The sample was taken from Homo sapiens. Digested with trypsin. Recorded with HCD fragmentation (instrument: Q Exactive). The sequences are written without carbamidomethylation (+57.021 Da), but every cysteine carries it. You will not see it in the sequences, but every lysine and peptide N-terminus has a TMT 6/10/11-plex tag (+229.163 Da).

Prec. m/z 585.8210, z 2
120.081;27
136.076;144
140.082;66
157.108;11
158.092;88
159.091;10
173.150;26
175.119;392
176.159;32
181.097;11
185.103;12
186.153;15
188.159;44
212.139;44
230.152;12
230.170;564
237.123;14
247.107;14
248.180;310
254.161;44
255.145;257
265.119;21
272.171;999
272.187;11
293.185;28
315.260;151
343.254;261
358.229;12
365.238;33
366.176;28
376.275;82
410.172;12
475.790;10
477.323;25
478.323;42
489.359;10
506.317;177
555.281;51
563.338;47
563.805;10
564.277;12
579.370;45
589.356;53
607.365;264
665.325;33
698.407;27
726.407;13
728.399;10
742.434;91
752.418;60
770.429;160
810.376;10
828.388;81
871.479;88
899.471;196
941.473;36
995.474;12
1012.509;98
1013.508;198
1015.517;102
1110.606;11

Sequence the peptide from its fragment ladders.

The precursor is at m/z 585.8210, its charge is 2+, and its neutral mass is 1169.627 Da.

y series, read from the C-terminus, starting from water plus a proton (19.018):
y1 175.119: +156.101 = R
y2 272.171: +97.052 = P
y4 564.277: +292.106 = tentatively E + Y, order unknown
y5 665.325: +101.048 = T
y6 828.388: +163.063 = Y
Step from the last y ion to MH+: 342.25 = L/I with the terminal +229.16

Reading from the N-terminal end, the b series starts at a proton (1.007):
b1 343.254: +342.247 = L/I with the terminal +229.16
b2 506.317: +163.063 = Y
b3 607.365: +101.048 = T
b4 770.429: +163.064 = Y
b5 899.471: +129.042 = E
Remainder from the last b ion to MH+ minus water: 253.15 = tentatively P + R, order unknown

The match is LYTYEPR (calculated mass 1169.628 Da). The ladders do not distinguish L from I.

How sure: high, 99%
Peak assignments:
ion	m/z
y_2	272.171
whole tag	230.170
y_1	175.119
b_3	607.365
b_1	343.254
y_2-NH3	255.145
b_5	899.471
b_2	506.317
b_4	770.429
a_1	315.260
Imm-Y	136.076
a_4	742.434
y_1-NH3	158.092
a_5	871.479
y_6	828.388
b_4-H2O	752.418
b_3-H2O	589.356
a_3	579.370
y_2-H2O	254.161
a_2	478.323
y_5	665.325
internal YT	265.119
internal YT-CO	237.123
internal YT-H2O	247.107
y_4	564.277
y_1-H2O	157.108
y_6-H2O	810.376